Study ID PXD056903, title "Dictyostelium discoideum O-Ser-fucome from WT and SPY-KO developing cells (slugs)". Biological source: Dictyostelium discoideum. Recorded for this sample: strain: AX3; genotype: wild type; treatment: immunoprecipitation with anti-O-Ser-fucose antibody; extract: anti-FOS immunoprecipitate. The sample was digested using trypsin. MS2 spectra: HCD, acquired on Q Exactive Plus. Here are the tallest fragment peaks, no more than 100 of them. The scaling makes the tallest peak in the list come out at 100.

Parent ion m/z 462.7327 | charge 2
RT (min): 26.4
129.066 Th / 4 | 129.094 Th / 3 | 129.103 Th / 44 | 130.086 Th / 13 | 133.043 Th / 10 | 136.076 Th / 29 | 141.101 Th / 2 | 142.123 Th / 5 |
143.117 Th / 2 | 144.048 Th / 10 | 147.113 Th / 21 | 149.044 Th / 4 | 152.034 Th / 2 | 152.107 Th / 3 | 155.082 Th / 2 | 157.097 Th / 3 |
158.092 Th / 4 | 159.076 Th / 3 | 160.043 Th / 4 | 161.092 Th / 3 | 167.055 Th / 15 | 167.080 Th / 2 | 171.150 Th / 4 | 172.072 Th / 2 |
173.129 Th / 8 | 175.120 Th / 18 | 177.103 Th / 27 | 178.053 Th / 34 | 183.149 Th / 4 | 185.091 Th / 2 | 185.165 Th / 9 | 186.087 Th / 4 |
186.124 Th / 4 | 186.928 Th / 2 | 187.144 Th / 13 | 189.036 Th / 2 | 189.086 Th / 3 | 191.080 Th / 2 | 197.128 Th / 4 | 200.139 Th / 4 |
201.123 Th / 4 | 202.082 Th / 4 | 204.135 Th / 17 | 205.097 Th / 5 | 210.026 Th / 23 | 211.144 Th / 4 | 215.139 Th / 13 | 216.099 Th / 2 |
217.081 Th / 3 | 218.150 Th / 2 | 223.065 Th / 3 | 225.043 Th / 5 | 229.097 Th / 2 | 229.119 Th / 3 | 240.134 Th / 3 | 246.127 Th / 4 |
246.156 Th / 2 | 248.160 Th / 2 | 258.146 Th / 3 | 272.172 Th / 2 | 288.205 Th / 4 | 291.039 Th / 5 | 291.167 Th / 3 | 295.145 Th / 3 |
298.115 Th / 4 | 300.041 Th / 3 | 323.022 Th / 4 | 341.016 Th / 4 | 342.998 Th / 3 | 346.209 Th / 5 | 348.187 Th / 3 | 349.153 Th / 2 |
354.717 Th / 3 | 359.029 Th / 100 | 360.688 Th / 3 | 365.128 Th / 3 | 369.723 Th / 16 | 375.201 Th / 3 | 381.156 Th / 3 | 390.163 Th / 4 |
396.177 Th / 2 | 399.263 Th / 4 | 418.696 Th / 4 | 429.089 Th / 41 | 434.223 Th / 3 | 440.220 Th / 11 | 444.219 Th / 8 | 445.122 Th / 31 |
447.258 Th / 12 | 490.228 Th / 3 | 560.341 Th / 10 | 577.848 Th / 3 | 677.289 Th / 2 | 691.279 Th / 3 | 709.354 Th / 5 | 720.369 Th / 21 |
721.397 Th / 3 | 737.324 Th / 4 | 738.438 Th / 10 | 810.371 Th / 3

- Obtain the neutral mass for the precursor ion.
  Subtract 1.00728 from the m/z and multiply the result by 2: 923.451 Da.

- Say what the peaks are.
  129.103 → y(1)-H2O
130.086 → y(1)-NH3
133.043 → immonium C(cam)
147.113 → y(1)
177.103 → a(2)
200.139 → y(2)-H2O
201.123 → y(2)-NH3
205.097 → b(2)
218.150 → y(2)
346.209 → y(4)
360.688 → y(7)++
365.128 → b(3)
434.223 → y(8)++
447.258 → y(5)
560.341 → y(6)
720.369 → y(7)

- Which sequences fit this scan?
  GFC[Carbamidomethyl]LTGAAK - 0.99

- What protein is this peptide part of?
  proline--tRNA ligase (proS, Q54Q07), residues 500 to 508.